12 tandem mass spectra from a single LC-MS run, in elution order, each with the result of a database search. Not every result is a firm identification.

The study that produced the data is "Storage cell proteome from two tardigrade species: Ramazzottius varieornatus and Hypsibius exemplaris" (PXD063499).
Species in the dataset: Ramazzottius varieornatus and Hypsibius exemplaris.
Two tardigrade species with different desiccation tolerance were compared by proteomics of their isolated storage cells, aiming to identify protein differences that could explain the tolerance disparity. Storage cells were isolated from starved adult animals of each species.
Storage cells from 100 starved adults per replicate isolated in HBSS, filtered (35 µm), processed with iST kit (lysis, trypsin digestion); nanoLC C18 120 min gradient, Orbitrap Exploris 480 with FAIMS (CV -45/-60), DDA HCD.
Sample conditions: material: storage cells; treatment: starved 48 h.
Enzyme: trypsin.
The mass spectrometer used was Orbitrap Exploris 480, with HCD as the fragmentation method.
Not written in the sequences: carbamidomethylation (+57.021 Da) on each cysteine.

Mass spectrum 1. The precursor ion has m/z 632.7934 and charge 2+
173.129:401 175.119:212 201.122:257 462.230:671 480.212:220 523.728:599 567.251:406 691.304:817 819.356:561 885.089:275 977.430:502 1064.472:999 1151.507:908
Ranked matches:
* ISSGTQNDGTER - 99%
Chemical formula: C48H81N17O23; Bonds covered: 7 of 11; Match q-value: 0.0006; Taxon: Hypsibius exemplaris; Neutral mass: 1263.572 Da
Peak labels:
173.129 401 a2
175.119 212 y1
201.122 257 b2
462.230 671 y4
480.212 220 y9-H2O++
523.728 599 y10-H2O++
567.251 406 y11-H2O++
691.304 817 y6
819.356 561 y7
885.089 275 n/a
977.430 502 y9
1064.472 999 y10
1151.507 908 y11

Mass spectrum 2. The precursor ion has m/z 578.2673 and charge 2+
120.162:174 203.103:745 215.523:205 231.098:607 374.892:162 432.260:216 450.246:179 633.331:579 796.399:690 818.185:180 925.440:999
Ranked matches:
* TEEYSNSLGR - 90%
Chemical formula: C47H74N14O20; Bonds covered: 4 of 9; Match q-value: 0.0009; Taxon: Hypsibius exemplaris; Neutral mass: 1154.520 Da
Peak labels:
120.162 174 n/a
203.103 745 a2
215.523 205 n/a
231.098 607 b2
374.892 162 n/a
432.260 216 y4
450.246 179 n/a
633.331 579 y6
796.399 690 y7
818.185 180 n/a
925.440 999 y8

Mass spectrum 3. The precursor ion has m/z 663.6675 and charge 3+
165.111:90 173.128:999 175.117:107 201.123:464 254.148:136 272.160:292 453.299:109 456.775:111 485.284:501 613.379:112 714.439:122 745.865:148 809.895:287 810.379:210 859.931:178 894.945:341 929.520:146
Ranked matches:
* SIAVEDNTTENTTKPNVR - 90%
Chemical formula: C81H137N25O33; Bonds covered: 8 of 17; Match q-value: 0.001; Taxon: Hypsibius exemplaris; Neutral mass: 1987.981 Da
Peak labels:
165.111 90 n/a
173.128 999 a2
175.117 107 y1
201.123 464 b2
254.148 136 b3-H2O
272.160 292 b3
453.299 109 n/a
456.775 111 n/a
485.284 501 y4
613.379 112 y5
714.439 122 y6
745.865 148 n/a
809.895 287 y14++
810.379 210 n/a
859.931 178 n/a
894.945 341 y16++
929.520 146 y8

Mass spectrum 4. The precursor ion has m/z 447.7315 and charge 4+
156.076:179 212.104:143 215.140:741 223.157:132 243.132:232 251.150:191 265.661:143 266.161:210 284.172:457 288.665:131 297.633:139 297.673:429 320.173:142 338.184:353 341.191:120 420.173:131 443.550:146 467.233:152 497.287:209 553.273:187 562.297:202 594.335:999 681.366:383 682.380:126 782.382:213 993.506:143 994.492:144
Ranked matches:
* LESLHIADGGNSPNVHK - 90%
Chemical formula: C76H122N24O26; Bonds covered: 6 of 16; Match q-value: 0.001; Taxon: Hypsibius exemplaris; Neutral mass: 1786.897 Da
Peak labels:
156.076 179 n/a
212.104 143 internal PN
215.140 741 a2
223.157 132 internal LH-CO
243.132 232 b2
251.150 191 internal LH
265.661 143 n/a
266.161 210 y2-H2O
284.172 457 y2
288.665 131 n/a
297.633 139 n/a
297.673 429 y5++
320.173 142 internal SLH-H2O
338.184 353 internal SLH
341.191 120 y6++
420.173 131 n/a
443.550 146 n/a
467.233 152 n/a
497.287 209 y4
553.273 187 n/a
562.297 202 b5-H2O
594.335 999 y5
681.366 383 y6
682.380 126 n/a
782.382 213 n/a
993.506 143 b10
994.492 144 n/a

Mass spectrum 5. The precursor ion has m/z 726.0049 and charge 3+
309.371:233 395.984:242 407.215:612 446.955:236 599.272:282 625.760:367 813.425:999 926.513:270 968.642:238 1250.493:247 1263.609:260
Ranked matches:
* [-17.0265]-QHNHVQM[+15.9949]NFDIPQQSTPR - 60%
* anything else - 40%
Neutral mass: 2174.993 Da
Peak labels:
309.371 233 n/a
395.984 242 n/a
407.215 612 y7++
446.955 236 n/a
599.272 282 b5
625.760 367 b10++
813.425 999 y7
926.513 270 y8
968.642 238 n/a
1250.493 247 b10
1263.609 260 n/a

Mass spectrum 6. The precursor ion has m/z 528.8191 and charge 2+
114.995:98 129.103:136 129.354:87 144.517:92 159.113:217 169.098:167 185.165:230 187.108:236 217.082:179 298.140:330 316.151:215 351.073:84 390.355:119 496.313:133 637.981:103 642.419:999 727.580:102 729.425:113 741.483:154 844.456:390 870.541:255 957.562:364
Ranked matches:
* VSEVPLTLAK - 90%
Chemical formula: C48H85N11O15; Bonds covered: 4 of 9; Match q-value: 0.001; Taxon: Hypsibius exemplaris; Neutral mass: 1055.624 Da
Peak labels:
114.995 98 n/a
129.103 136 y1-H2O
129.354 87 n/a
144.517 92 n/a
159.113 217 a2
169.098 167 b2-H2O
185.165 230 n/a
187.108 236 b2
217.082 179 internal SE
298.140 330 b3-H2O
316.151 215 b3
351.073 84 n/a
390.355 119 n/a
496.313 133 internal PLTLA
637.981 103 n/a
642.419 999 y6
727.580 102 n/a
729.425 113 n/a
741.483 154 y7
844.456 390 n/a
870.541 255 n/a
957.562 364 y9

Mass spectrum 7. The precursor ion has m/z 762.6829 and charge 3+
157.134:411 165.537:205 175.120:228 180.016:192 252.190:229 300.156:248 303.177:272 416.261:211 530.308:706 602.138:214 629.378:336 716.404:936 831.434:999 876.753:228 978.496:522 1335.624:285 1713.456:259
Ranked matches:
* LADSATTM[+15.9949]QSDGNFDSVNIQR - 90%
Chemical formula: C92H148N28O38S; Bonds covered: 9 of 20; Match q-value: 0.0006; Taxon: Hypsibius exemplaris; Neutral mass: 2285.027 Da
Peak labels:
157.134 411 a2
165.537 205 n/a
175.120 228 y1
180.016 192 n/a
252.190 229 n/a
300.156 248 b3
303.177 272 y2
416.261 211 y3
530.308 706 y4
602.138 214 n/a
629.378 336 y5
716.404 936 y6
831.434 999 y7
876.753 228 n/a
978.496 522 y8
1335.624 285 n/a
1713.456 259 n/a

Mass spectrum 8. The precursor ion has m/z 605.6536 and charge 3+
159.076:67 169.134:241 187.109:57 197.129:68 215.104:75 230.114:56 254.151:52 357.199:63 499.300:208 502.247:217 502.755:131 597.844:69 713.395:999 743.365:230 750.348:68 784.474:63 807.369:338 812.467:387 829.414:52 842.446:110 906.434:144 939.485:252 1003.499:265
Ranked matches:
* RTGAIVDVPVGEEM[+15.9949]LGR - 90%
Chemical formula: C76H131N23O26S; Bonds covered: 6 of 16; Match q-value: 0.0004; Taxon: Hypsibius exemplaris; Neutral mass: 1813.939 Da
Peak labels:
159.076 67 internal TG
169.134 241 internal VP-CO
187.109 57 internal VD-CO
197.129 68 internal VP
215.104 75 internal VD
230.114 56 internal TGA
254.151 52 internal PVG
357.199 63 b7++
499.300 208 b5
502.247 217 y9++
502.755 131 n/a
597.844 69 n/a
713.395 999 b7
743.365 230 y7-CH4SO
750.348 68 y6
784.474 63 a8
807.369 338 y7
812.467 387 b8
829.414 52 n/a
842.446 110 n/a
906.434 144 y8
939.485 252 n/a
1003.499 265 y9

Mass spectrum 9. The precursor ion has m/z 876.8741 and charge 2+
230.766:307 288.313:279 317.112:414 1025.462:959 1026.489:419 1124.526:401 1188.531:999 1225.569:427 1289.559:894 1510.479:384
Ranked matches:
* SDGGFTYDTSDM[+15.9949]ATIR - 90%
Chemical formula: C72H109N19O30S; Bonds covered: 4 of 15; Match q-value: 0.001; Taxon: Hypsibius exemplaris; Neutral mass: 1751.734 Da
Peak labels:
230.766 307 n/a
288.313 279 n/a
317.112 414 b4
1025.462 959 y9
1026.489 419 n/a
1124.526 401 y10-CH4SO
1188.531 999 y10
1225.569 427 y11-CH4SO
1289.559 894 y11
1510.479 384 n/a

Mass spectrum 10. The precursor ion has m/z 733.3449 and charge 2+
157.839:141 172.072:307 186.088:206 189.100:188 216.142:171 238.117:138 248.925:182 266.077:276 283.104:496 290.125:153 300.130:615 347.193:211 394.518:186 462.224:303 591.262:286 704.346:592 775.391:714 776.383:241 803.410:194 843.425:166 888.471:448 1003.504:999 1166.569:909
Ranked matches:
* NGQYDLALEDAEK - 99%
Chemical formula: C62H96N16O25; Bonds covered: 9 of 12; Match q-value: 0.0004; Taxon: Hypsibius exemplaris; Neutral mass: 1464.675 Da
Peak labels:
157.839 141 n/a
172.072 307 b2
186.088 206 internal GQ
189.100 188 n/a
216.142 171 n/a
238.117 138 n/a
248.925 182 n/a
266.077 276 n/a
283.104 496 b3-NH3
290.125 153 n/a
300.130 615 b3
347.193 211 y3
394.518 186 n/a
462.224 303 y4
591.262 286 y5
704.346 592 y6
775.391 714 y7
776.383 241 n/a
803.410 194 n/a
843.425 166 n/a
888.471 448 y8
1003.504 999 y9
1166.569 909 y10

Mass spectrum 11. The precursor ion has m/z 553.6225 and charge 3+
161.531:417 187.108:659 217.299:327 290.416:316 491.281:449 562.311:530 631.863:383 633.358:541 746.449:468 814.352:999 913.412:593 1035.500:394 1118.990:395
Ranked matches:
* DVNSHNFVLAAGLSSK - 90%
Chemical formula: C72H115N21O24; Bonds covered: 5 of 15; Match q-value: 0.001; Taxon: Hypsibius exemplaris; Neutral mass: 1657.846 Da
Peak labels:
161.531 417 n/a
187.108 659 a2
217.299 327 n/a
290.416 316 n/a
491.281 449 y5
562.311 530 y6
631.863 383 n/a
633.358 541 y7
746.449 468 y8
814.352 999 b7
913.412 593 b8
1035.500 394 n/a
1118.990 395 n/a

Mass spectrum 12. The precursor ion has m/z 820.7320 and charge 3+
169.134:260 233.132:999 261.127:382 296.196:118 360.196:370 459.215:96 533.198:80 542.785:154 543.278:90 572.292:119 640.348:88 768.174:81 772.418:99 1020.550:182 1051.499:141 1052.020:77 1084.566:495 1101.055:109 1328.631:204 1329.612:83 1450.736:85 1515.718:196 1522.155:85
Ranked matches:
* M[+15.9949]IVSEDLAASVDEPSQTVIM[+15.9949]HR - 90%
Chemical formula: C102H170N28O38S2; Bonds covered: 7 of 21; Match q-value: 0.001; Taxon: Hypsibius exemplaris; Neutral mass: 2459.174 Da
Peak labels:
169.134 260 n/a
233.132 999 a2
261.127 382 b2
296.196 118 b3-CH4SO
360.196 370 b3
459.215 96 y3
533.198 80 n/a
542.785 154 y9++
543.278 90 n/a
572.292 119 y4
640.348 88 n/a
768.174 81 n/a
772.418 99 y6
1020.550 182 n/a
1051.499 141 n/a
1052.020 77 n/a
1084.566 495 y9
1101.055 109 n/a
1328.631 204 y11
1329.612 83 n/a
1450.736 85 y13-CH4SO
1515.718 196 n/a
1522.155 85 n/a